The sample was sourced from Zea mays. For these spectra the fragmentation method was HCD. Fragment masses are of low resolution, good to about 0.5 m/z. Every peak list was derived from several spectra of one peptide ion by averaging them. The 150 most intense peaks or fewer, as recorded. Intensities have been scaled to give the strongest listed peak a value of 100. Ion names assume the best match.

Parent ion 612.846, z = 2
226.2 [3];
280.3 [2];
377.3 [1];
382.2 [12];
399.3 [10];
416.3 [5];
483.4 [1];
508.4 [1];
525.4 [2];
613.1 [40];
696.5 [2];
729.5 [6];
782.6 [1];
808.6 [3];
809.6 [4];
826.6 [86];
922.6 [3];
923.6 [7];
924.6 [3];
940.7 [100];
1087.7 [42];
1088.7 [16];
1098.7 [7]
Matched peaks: 416.3 -> y4; 729.5 -> y7; 826.6 -> y8; 940.7 -> y9; 1087.7 -> y10; 399.3 -> b3; 696.5 -> b6; 808.6 -> y8-H2O; 922.6 -> y9-H2O; 923.6 -> y9-NH3; 382.2 -> b3-NH3; 924.6 -> y9-NH3 iso1; 1088.7 -> y10 iso1
Suggested sequence: HFNPTVLALGR
Confidence: 99%
Chemical formula: C56H89N17O14
Matched intensity: 83%
Order not fixed by the main ion series: T5-V6, A8-R11